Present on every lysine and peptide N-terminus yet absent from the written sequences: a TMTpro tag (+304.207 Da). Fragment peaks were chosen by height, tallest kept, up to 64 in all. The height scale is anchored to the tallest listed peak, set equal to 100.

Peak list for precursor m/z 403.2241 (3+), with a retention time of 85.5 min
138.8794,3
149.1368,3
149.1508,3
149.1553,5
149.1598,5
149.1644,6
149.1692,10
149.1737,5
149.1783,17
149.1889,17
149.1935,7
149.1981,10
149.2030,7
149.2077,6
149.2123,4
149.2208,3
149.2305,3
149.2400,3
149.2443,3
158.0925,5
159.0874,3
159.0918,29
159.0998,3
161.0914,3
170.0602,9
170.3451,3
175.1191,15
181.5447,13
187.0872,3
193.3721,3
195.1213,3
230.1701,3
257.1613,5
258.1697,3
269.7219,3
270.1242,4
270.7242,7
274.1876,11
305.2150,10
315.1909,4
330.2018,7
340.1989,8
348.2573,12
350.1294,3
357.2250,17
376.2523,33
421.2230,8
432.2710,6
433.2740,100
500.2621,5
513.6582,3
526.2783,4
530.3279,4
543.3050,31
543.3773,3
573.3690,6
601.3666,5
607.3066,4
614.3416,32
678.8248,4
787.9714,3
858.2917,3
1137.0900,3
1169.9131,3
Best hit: AGPAWM[+15.9949]VR
Estimated confidence: 99%
Mods: oxidation on M6
Precursor error: +0.1 ppm
Intensity explained: 58%
Bond coverage: 7 of 7
Protein's organism: Mus musculus
Measured neutral mass: 1206.650 Da
Labelled peaks: 158.0925 y1-NH3 | 159.0918 W immonium | 175.1191 y1 | 257.1613 y2-NH3 | 274.1876 y2 | 305.2150 cleaved tag | 348.2573 a1 | 357.2250 y3-CH4SO | 376.2523 b1 | 421.2230 y3 | 433.2740 b2 | 530.3279 b3 | 543.3050 y4-CH4SO | 573.3690 a4 | 601.3666 b4 | 607.3066 y4 | 614.3416 y5-CH4SO

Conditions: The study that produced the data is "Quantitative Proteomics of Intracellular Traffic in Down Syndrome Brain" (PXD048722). Species of origin: Mus musculus. The study asks whether chronic fluoxetine treatment in young adulthood changes the synaptic proteome of the cerebral cortex in the Ts65Dn Down syndrome mouse model compared with euploid littermates. Male trisomic and euploid mice received fluoxetine or water from 28 to 88 days of age (4 per group), and synaptic fractions were compared by multiplexed quantitative proteomics. Recorded for this sample: strain: Ts65Dn x B6C3F1 offspring; material: cerebral cortex synaptic fraction; extract: Triton-insoluble synaptic fraction. Cleavage enzyme: trypsin. Analysis was carried out on Orbitrap Fusion.